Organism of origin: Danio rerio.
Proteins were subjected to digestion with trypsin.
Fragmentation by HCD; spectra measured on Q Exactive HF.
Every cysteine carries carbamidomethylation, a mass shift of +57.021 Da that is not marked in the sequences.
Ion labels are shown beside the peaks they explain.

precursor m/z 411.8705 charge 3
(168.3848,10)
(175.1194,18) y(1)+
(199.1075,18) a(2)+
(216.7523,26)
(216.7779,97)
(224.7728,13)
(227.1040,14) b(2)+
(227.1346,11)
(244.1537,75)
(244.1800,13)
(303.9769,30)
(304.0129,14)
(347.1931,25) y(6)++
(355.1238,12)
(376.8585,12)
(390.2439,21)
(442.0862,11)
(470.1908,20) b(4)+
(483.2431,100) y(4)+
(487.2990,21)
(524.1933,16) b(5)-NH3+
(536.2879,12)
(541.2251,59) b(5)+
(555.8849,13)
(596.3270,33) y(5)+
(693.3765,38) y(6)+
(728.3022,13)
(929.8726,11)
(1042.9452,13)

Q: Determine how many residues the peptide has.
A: It has 11 residues.

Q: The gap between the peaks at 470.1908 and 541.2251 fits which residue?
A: Observed 71.0343, residue mass 71.0371, matched to alanine (A).

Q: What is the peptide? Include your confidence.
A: PEENAPIGHNR, 0.99

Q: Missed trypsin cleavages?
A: Missed sites: 0.

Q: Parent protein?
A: 5,6-dihydroxyindole-2-carboxylic acid oxidase (tyrp1b, Q6DGE4), residues 417 to 427.